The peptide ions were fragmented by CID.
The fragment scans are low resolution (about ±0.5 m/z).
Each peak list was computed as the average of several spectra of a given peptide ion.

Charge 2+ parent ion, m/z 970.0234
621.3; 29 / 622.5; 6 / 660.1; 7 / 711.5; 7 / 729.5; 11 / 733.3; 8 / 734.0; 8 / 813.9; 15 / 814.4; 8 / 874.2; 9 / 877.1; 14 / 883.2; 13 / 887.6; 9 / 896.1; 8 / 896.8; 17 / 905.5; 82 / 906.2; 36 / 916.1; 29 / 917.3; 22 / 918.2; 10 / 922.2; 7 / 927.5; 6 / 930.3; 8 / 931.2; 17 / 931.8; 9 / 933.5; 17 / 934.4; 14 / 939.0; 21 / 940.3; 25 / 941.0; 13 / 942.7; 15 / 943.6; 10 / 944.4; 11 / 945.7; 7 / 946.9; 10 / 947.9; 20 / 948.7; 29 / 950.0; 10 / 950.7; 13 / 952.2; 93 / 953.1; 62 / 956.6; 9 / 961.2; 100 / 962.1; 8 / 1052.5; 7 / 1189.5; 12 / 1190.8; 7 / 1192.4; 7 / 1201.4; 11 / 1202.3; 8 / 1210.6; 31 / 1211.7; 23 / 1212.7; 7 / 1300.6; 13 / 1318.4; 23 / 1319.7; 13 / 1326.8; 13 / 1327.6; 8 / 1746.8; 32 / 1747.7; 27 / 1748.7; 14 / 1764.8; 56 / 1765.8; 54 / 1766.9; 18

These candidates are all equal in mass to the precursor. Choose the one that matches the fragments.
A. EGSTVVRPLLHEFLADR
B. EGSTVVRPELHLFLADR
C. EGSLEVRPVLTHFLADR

The answer is EGSTVVRPLLHEFLADR, option A. Totals of matched b and y ions: 13 for A, 11 for B and 8 for C.

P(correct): 99%
Fragment matches: 961.2 = precursor-H2O++, 905.5 = y_16++, 1764.8 = b_16, 1765.8 = b_16 13C, 1746.8 = b_16-H2O, 1210.6 = y_10, 621.3 = y_5, 1747.7 = b_16-H2O 13C, 1211.7 = y_10 13C, 877.1 = y_15++, 1300.6 = b_12-H2O, 1189.5 = b_11, 729.5 = b_7, 887.6 = y_7, 711.5 = b_7-H2O, 1052.5 = b_10, 1192.4 = y_10-H2O